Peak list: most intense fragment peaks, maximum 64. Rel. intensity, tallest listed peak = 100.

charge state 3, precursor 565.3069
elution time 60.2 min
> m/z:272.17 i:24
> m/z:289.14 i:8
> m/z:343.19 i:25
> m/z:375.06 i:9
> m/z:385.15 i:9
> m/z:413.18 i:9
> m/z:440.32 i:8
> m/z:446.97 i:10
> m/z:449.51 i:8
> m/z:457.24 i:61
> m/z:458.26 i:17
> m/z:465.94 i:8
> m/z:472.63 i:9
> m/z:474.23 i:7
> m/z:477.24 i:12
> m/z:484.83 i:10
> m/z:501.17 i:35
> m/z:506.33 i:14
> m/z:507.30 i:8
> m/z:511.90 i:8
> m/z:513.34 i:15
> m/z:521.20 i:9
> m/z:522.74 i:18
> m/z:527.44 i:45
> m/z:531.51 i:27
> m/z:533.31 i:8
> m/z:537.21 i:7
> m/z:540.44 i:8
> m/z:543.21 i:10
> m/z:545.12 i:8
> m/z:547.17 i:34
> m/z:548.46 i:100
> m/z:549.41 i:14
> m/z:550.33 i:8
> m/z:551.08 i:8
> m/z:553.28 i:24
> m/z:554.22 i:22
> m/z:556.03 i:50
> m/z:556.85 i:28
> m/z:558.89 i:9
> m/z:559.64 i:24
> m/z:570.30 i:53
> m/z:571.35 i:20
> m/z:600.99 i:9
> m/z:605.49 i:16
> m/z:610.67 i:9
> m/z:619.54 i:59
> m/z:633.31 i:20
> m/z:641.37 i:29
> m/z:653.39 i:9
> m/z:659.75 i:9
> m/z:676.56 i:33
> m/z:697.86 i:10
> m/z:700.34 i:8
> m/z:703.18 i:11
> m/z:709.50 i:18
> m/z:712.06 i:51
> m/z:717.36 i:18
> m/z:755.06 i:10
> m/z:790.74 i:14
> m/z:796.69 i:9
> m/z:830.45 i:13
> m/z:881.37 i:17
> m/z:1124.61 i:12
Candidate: LHILGVM[Dioxidation]EQAINAPR
Posterior probability: 90%
Modifications: dioxidation on M7 | Formula: C73H124N22O22S | Precursor error: +0.4 ppm | Intensity explained: 43% | Protein match: Polyribonucleotide nucleotidyltransferase (pnp, Q8X9M3) | Organism: Escherichia coli
Peak assignments: 272.17 y2 | 343.19 y3 | 385.15 y7++ | 457.24 y4 | 458.26 y4 isotope | 477.24 b4 | 506.33 a5 | 527.44 b9++ | 531.51 y9++ | 553.28 y5-NH3 | 570.30 y5 | 571.35 y5 isotope | 619.54 b11++ | 633.31 b6 | 641.37 y6 | 676.56 b12++ | 712.06 b13++ | 1124.61 b10

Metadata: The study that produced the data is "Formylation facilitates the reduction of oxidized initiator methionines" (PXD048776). Organism of origin: Escherichia coli. The study asks how formylation or acetylation of initiator methionines affects their oxidation and their enzymatic reduction by methionine sulfoxide reductases. These two runs appear to be in vitro assays of a formylated MobB N-terminal substrate reduced by MsrA or by MsrB. Recorded for this sample: method: C18 nanoLC, Orbitrap Fusion Lumos, positive mode, DDA CID. Proteins were cut into peptides with trypsin. Fragmentation mode: CID. Fragment tolerance: 0.5 m/z.